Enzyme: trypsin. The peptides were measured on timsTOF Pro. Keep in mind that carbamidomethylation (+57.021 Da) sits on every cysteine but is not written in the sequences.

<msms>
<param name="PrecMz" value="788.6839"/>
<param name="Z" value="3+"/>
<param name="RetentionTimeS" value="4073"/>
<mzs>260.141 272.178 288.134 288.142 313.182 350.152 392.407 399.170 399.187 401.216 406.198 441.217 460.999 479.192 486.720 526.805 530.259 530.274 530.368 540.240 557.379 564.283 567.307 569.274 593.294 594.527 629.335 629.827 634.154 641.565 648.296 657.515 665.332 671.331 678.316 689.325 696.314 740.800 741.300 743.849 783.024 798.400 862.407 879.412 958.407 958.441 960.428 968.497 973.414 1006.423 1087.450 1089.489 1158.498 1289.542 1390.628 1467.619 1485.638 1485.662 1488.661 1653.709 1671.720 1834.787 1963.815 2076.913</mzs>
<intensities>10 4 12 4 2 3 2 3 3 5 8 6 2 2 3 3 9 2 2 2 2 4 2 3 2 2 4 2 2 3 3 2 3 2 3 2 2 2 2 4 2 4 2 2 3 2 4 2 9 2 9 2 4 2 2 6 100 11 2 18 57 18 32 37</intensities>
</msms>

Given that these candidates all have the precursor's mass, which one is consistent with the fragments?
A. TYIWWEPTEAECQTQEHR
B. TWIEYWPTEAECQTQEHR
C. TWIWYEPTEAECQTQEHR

Option B: TWIEYWPTEAECQTQEHR. b and y ions matched to peaks: 9 for A, 15 for B and 12 for C.

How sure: near certain
What each peak is:
* 260.141 = a2
* 288.134 = b2
* 350.152 = int(YW)
* 399.187 = int(PTEA)
* 401.216 = b3
* 406.198 = int(IEY)
* 441.217 = y3
* 479.192 = int(EYW)
* 530.259 = b4
* 569.274 = y4
* 798.400 = y6
* 879.412 = b6
* 958.407 = y7
* 958.441 = b7-H2O
* 973.414 = y15-H2O 2+
* 1087.450 = y8
* 1158.498 = y9
* 1467.619 = y12-H2O
* 1485.638 = y12
* 1653.709 = y13-H2O
* 1671.720 = y13
* 1834.787 = y14
* 1963.815 = y15
* 2076.913 = y16